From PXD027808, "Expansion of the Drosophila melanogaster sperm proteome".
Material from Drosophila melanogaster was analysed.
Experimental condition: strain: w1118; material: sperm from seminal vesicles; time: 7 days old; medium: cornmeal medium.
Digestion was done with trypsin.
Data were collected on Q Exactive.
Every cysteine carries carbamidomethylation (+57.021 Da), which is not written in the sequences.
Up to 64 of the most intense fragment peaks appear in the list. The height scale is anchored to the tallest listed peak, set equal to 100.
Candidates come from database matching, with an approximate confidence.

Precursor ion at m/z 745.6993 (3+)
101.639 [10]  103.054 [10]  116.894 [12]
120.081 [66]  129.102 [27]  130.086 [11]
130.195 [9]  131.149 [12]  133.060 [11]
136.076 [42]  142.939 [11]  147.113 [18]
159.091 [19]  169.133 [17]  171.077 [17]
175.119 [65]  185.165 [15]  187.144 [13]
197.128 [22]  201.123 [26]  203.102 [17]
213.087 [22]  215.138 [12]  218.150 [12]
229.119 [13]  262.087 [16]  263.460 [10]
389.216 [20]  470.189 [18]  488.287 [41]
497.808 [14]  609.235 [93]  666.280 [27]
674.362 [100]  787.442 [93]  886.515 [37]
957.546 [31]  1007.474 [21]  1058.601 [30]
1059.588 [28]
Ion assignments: [(159.091, "immonium W"), (175.119, "y(1)"), (201.123, "int. SI"), (213.087, "int. PD"), (229.119, "int. EV"), (262.087, "b(2)"), (389.216, "y(3)"), (470.189, "int. PDQE"), (488.287, "y(4)"), (609.235, "b(5)"), (674.362, "y(5)"), (787.442, "y(6)"), (886.515, "y(7)"), (957.546, "y(8)"), (1058.601, "y(9)")]
ID: NM(ox)SIM(ox)PDQEVTAVIWVVDR (prob. 99%)
Modifications: oxidation on M2 and oxidation on M5; Molecular formula: C96H155N25O32S2; Bond coverage: 10 of 18; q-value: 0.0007; Taxon: Drosophila melanogaster; Order not fixed by the main ion series: N1-M2, S3-M5, P6-V10, V17-D18